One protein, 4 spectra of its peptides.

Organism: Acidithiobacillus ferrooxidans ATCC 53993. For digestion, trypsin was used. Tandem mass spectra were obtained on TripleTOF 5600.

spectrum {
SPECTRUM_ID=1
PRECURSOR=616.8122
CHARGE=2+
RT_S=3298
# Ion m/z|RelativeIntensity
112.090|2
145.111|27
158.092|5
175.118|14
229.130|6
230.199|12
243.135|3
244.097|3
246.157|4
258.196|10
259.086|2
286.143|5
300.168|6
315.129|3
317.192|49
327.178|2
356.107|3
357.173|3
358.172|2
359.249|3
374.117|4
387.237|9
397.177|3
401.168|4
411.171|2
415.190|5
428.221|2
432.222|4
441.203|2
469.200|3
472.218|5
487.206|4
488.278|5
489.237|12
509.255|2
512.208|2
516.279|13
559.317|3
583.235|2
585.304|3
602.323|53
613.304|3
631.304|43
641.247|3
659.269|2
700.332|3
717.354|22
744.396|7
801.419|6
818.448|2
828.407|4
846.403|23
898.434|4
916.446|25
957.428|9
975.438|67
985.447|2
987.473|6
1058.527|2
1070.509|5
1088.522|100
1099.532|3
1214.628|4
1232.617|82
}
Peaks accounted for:
145.111 cleaved tag
158.092 y_1-17
175.118 y_1
229.130 y_2-17
230.199 a_1
246.157 y_2
258.196 b_1
300.168 y_3-17
315.129 int(GDAA)
317.192 y_3
356.107 int(EED-18)
374.117 int(EED)
387.237 b_2
401.168 int(DLGD)
415.190 y_4-17
432.222 y_4
472.218 y_5-17
487.206 int(EEDL)
488.278 a_3
489.237 y_5
516.279 b_3
585.304 y_6-17
602.323 y_6
613.304 b_4-18
631.304 b_4
700.332 y_7-17
717.354 y_7
744.396 b_5
801.419 b_6
846.403 y_8
898.434 b_7-18
916.446 b_7
957.428 y_9-18
975.438 y_9
987.473 b_8
1058.527 b_9
Rank 1: [+144.1021]-IEEDLGDAAR
Est. probability: 0.99
Next best: n/a

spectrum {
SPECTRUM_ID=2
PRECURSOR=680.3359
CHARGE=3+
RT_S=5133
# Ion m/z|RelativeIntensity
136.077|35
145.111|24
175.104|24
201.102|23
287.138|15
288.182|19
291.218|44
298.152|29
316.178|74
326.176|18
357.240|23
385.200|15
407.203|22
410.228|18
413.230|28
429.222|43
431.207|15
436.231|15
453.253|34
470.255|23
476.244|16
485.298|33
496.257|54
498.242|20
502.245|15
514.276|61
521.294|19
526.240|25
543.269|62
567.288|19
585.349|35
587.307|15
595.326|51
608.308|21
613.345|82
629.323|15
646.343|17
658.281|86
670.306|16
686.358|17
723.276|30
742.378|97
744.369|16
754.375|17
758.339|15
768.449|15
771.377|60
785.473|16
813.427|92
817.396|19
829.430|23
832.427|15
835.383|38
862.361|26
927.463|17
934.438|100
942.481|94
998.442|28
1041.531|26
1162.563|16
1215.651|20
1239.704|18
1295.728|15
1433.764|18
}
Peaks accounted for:
136.077 imm Y
145.111 cleaved tag
288.182 a_2
316.178 b_2
413.230 b_3
429.222 y_5-64
496.257 b_4-18
514.276 b_4
543.269 y_6-64
585.349 a_5
595.326 b_5-18
613.345 b_5
742.378 b_6
771.377 y_8-64
813.427 b_7
835.383 y_8
934.438 y_9-64
942.481 b_8
998.442 y_9
1041.531 b_9
1162.563 y_11-64
Rank 1: [+144.1021]-GNPTVEAEVYLDNGGM[+15.9949]GR
Est. probability: 0.99
Next best: n/a

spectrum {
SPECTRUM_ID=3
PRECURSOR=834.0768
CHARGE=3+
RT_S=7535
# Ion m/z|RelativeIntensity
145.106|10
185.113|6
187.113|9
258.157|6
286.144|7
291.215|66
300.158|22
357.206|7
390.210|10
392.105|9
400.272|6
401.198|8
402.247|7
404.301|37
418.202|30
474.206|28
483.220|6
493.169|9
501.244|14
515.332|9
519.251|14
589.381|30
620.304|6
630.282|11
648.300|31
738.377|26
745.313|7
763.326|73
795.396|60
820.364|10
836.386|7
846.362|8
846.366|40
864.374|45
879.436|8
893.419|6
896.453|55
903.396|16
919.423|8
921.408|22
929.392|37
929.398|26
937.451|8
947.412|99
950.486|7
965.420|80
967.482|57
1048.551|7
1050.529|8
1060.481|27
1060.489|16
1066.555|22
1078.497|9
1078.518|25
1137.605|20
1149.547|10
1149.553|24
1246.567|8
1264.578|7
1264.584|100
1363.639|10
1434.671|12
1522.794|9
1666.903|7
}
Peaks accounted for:
291.215 y_1
300.158 int(LAD)
390.210 a_3
392.105 int(GC[+45.9877]GQ)
404.301 y_2
418.202 b_3
501.244 b_4-18
515.332 y_3-17
519.251 b_4
589.381 y_4
620.304 a_5
630.282 b_5-18
648.300 b_5
738.377 y_5
745.313 b_6-18
763.326 b_6
795.396 y_6
846.362 b_7-18
864.374 b_7
896.453 y_7
947.412 b_8-18
965.420 b_8
967.482 y_8
1048.551 y_9-18
1060.489 b_9-18
1066.555 y_9
1078.497 b_9
1137.605 y_10
1149.547 b_10
1246.567 b_11-18
1264.578 b_11
1363.639 b_12
1434.671 b_13
Rank 1: [+144.1021]-SGETEDTTLADVAVATGC[+45.9877]GQIK[+144.1021]
Est. probability: 0.99
Next best: n/a

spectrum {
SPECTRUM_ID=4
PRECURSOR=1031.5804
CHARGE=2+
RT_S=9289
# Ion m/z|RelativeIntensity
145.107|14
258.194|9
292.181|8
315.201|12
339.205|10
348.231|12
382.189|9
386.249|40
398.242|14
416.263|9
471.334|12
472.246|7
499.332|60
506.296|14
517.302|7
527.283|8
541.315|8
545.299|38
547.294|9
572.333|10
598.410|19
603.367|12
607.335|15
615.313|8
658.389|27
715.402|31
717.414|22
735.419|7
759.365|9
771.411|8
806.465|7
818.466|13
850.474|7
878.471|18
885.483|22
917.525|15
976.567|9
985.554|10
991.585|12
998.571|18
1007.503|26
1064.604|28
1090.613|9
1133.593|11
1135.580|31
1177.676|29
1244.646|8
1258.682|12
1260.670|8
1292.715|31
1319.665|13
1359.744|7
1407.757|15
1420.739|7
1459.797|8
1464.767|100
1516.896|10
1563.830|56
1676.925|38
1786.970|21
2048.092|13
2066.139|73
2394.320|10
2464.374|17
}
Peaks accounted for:
145.107 cleaved tag
258.194 b_1
386.249 b_2
471.334 a_3
499.332 b_3
598.410 b_4
717.414 y_6
818.466 y_7
885.483 b_7
917.525 y_8
998.571 b_8
1064.604 y_9
1177.676 y_10
1292.715 y_11
1407.757 y_12
1459.797 b_12
1464.767 y_13
1563.830 y_14
1676.925 y_15
1786.970 y_16-18
Rank 1: [+144.1021]-LQLVGDDIFVTNTTILR
Est. probability: 0.99
Next best: n/a

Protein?
Enolase (eno, B5EPM7).

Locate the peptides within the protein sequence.
GNPTVEAEVYLDNGGMGR (17-34), LQLVGDDIFVTNTTILR (306-322), SGETEDTTLADVAVATGCGQIK (366-387), IEEDLGDAAR (406-415).

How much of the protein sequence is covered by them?
Coverage = 67/426 residues = 16%.